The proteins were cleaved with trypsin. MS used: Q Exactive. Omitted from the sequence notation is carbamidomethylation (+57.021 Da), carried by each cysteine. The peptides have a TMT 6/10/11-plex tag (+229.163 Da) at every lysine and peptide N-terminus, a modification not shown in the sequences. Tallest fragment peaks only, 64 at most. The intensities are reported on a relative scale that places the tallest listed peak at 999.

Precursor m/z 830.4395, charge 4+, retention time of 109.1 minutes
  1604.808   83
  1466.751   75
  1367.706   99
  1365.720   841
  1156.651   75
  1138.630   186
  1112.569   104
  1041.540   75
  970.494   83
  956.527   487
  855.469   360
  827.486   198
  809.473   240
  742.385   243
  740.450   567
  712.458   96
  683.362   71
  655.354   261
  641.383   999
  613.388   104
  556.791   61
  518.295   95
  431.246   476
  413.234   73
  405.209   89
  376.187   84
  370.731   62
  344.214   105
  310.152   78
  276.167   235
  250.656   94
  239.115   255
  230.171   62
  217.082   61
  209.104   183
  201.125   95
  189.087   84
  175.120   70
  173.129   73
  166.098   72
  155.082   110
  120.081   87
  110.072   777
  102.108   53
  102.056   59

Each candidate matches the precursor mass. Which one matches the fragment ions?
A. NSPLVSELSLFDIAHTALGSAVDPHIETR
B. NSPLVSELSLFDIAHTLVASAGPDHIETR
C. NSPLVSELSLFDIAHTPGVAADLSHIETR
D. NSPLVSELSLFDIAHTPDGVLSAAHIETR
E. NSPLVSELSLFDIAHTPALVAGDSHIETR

Choice C (NSPLVSELSLFDIAHTPGVAADLSHIETR).

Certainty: almost certain, 99%
Explained peaks:
102.056	immonium E
110.072	immonium H
120.081	immonium F
155.082	int(PG)
173.129	int(LS-CO)
175.120	y1
189.087	int(SE-CO)
201.125	int(LS)
209.104	int(AH)
217.082	int(SE)
230.171	cleaved tag
239.115	int(HT)
276.167	y2
310.152	int(AHT)
344.214	b1
376.187	int(LFD)
405.209	y3
413.234	b2-H2O
431.246	b2
518.295	y4
556.791	y10++
613.388	a4
641.383	b4
655.354	y5
683.362	y13++
712.458	a5
740.450	b5
742.385	y6
809.473	b6-H2O
827.486	b6
855.469	y7
956.527	b7
970.494	y8
1041.540	y9
1112.569	y10
1138.630	b9-H2O
1156.651	b9
1365.720	y13
1466.751	y14